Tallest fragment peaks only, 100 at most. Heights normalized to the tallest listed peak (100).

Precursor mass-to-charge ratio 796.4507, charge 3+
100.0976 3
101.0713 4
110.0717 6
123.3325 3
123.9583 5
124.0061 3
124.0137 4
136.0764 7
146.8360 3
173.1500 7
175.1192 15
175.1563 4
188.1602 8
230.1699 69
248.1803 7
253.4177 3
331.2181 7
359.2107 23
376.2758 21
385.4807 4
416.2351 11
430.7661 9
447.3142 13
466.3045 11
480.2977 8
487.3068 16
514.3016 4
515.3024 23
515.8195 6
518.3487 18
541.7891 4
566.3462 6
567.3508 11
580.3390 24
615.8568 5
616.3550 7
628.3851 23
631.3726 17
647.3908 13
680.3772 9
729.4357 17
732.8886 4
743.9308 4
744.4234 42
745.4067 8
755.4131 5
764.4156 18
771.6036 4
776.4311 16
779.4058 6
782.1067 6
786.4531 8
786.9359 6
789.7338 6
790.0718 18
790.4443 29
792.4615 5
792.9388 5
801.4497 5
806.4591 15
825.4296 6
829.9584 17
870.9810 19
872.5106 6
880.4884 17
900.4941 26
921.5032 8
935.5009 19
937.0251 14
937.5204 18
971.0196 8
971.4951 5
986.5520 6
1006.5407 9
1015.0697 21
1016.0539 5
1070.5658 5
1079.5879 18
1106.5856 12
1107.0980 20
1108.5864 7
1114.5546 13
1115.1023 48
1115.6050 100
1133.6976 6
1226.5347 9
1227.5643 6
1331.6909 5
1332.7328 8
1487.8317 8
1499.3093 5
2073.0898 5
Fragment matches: 376.2758 -> y1, 447.3142 -> y2, 518.3487 -> y3, 647.3908 -> y4, 776.4311 -> y5, 1133.6976 -> y6, 567.3508 -> y6²⁺, 631.3726 -> y7²⁺, 1487.8317 -> y9, 744.4234 -> y9²⁺, 801.4497 -> y10²⁺, 829.9584 -> y11²⁺, 880.4884 -> y12²⁺, 937.0251 -> y13²⁺, 986.5520 -> y14²⁺, 1015.0697 -> y15²⁺, 359.2107 -> b1, 416.2351 -> b2, 515.3024 -> b3, 628.3851 -> b4, 729.4357 -> b5, 786.4531 -> b6, 900.4941 -> b7, 806.4591 -> b11²⁺, 870.9810 -> b12²⁺, 935.5009 -> b13²⁺, 971.0196 -> b14²⁺, 1006.5407 -> b15²⁺, 792.9388 -> y10-NH3²⁺, 1108.5864 -> b9-H2O, 331.2181 -> a1, 487.3068 -> a3, 790.4443 -> precursor-H2O³⁺, 101.0713 -> immonium Q, 230.1699 -> cleaved tag, 937.5204 -> y13²⁺ M+1
Hits:
1) (+229.16)-EGVLTGNPEQK(+229.16)EEAAK(+229.16) - confident
Elemental formula: C95[13C]12H178N23[15N]3O34
Precursor mass error: -0.4 ppm
Source protein: GCN1 activator of EIF2AK4 (GCN1, A0A8V0ZCN4)
Organism: Gallus gallus
Neutral mass: 2386.330 Da

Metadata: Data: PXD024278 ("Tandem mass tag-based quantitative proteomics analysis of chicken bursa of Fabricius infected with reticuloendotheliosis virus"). The sample derives from Gallus gallus. Experimental condition: strain: specific-pathogen-free chicken; material: bursa of Fabricius; fraction: 5. Enzyme used for proteolysis: trypsin. Mass spectrometer: Q Exactive Plus. Fragmentation method: HCD.